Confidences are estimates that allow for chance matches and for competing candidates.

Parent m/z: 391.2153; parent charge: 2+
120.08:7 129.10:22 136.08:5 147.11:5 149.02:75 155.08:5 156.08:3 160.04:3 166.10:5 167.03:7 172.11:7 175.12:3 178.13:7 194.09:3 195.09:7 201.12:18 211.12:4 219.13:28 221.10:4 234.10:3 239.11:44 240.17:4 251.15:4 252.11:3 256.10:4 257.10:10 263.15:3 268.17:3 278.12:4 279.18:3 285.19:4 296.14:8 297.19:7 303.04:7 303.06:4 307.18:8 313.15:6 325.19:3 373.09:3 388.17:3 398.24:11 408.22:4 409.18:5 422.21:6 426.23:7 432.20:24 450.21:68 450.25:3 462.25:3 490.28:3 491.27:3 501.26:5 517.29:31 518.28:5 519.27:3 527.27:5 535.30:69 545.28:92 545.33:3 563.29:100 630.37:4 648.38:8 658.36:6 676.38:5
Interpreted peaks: 219.13 [y(2) +LS] | 239.11 [b(2) +HT] | 296.14 [b(3) +G] | 450.21 [b(5) +PG] | 563.29 [b(6) +I] | 676.38 [b(7) +L] | 201.12 [y(2)-H2O] | 221.10 [b(2)-H2O] | 278.12 [b(3)-H2O] | 432.20 [b(5)-H2O] | 545.28 [b(6)-H2O] | 658.36 [b(7)-H2O] | 211.12 [a(2)] | 422.21 [a(5)] | 535.30 [a(6)] | 648.38 [a(7)] | 155.08 [int(GP)] | 268.17 [int(PGI)] | 313.15 [int(TGPG)] | 325.19 [int(GPGI)]
First choice: HTGPGILS
Confidence in the match: 0.85
Other candidates: HTGPGLLS - 0.10
Modifications: none
Molecular formula: C34H56N10O11
Explained intensity: 61%
Bond coverage: 5 of 7
Precursor neutral mass: 780.416 Da
Residues whose order the peaks leave open: H1-T2, P4-G5

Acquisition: The sample was taken from Homo sapiens. Human gut organoids were induced to form enteroendocrine cells by transient NEUROG3 expression to map the hormones and peptides these cells secrete. Conditioned media from forskolin-stimulated organoids were split by a 10 kDa filter, and the endogenous peptide filtrate was analysed by LC-MS. Ileal enteroendocrine organoid secretomes are compared with control organoids in triplicate. Conditions of this sample: material: organoid conditioned medium; treatment: forskolin; dose: 10 µM; time: 24 h secretion after 5 days differentiation; extract: 10 kDa filtrate, endogenous peptides. The protease used was trypsin. Run on Q Exactive HF, fragmented with HCD.